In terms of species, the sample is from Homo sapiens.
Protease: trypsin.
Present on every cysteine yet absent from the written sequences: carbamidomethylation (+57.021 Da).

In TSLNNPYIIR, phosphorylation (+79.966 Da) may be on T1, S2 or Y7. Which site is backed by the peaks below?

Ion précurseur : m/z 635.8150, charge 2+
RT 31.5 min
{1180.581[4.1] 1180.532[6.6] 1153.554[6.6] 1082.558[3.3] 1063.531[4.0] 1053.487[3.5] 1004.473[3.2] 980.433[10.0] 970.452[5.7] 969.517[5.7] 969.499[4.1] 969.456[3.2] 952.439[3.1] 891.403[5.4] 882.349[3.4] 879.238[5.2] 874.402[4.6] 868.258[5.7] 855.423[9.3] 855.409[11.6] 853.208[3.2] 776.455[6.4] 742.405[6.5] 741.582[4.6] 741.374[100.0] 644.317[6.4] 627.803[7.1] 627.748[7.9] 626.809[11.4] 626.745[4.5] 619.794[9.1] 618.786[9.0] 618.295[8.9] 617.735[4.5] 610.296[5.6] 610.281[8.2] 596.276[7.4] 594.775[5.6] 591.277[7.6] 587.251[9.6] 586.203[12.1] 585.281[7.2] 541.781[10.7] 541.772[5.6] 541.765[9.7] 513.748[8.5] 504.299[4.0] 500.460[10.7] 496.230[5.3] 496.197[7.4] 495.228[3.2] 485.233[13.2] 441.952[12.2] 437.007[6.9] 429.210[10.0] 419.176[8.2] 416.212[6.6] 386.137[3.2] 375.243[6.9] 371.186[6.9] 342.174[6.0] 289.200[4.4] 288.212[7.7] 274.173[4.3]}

Supporting ion data: y_7++ at 485.233, y_5 at 741.374 and y_6 at 855.409. Fit: Y7, not S2. The site that agrees with y_7++ at 485.233, y_5 at 741.374 and y_6 at 855.409 is Y7 and not T1. With the modification at Y7, the peptide reads TSLNNPY(+79.97)IIR.

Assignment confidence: 99%
Assigned peaks: 644.317 (y_4); 741.374 (y_5); 371.186 (y_5++); 855.409 (y_6); 969.456 (y_7); 485.233 (y_7++); 1082.558 (y_8); 541.772 (y_8++); 585.281 (y_9++); 416.212 (b_4); 952.439 (y_7-NH3); 610.281 (b_6-NH3); 274.173 (a_3); 626.809 (precursor-H2O++); 342.174 (int. LNN); 429.210 (int. SLNN)